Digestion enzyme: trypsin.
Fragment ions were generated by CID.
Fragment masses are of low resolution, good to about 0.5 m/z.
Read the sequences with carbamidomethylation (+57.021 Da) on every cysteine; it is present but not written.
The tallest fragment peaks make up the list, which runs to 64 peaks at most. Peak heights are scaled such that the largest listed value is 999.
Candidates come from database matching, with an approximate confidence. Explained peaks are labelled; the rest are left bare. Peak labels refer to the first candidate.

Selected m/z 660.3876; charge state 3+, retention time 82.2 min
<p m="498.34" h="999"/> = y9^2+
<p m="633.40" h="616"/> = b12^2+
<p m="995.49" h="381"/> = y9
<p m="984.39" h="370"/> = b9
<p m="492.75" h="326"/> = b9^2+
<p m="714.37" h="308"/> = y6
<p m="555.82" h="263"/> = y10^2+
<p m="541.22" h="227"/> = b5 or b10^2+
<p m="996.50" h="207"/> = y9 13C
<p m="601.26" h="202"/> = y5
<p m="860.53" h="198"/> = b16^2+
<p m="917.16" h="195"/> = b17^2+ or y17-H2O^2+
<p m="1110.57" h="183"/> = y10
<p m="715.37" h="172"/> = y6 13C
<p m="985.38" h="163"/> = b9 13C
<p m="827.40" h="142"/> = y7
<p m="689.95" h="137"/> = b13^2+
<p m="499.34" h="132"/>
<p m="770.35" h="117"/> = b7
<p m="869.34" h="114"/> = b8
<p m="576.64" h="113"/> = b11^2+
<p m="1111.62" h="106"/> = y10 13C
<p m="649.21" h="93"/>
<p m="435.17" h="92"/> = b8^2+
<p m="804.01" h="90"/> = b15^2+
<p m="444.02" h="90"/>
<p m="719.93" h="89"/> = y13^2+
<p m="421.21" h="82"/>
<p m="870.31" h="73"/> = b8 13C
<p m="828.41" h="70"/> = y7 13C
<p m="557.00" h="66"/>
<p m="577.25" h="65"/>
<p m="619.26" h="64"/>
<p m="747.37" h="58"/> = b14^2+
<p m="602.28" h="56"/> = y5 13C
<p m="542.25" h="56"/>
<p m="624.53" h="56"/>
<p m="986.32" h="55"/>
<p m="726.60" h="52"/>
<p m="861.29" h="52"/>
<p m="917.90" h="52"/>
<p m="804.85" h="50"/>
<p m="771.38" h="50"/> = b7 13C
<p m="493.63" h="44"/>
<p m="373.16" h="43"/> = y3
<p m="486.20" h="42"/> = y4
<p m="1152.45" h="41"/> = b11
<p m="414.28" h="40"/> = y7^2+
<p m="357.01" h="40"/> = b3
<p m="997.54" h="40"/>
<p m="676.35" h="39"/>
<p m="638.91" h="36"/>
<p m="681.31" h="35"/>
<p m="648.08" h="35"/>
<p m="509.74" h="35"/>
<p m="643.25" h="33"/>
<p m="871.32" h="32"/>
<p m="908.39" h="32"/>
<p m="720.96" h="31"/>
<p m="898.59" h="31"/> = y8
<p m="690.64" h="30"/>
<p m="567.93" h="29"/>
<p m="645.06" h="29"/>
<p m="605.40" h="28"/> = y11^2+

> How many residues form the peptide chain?
Its length is 18 residues.

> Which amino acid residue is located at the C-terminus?
Lysine, written K.

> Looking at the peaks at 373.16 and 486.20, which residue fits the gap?
The spacing of 113.04 matches leucine or isoleucine (L/I), whose residue mass is 113.08.

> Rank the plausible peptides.
KEVALDNVDPAILDLIIK (confidence 0.99)

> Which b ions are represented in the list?
b3, b7, b8, b9, b11, b12, b13, b14, b15 and b16.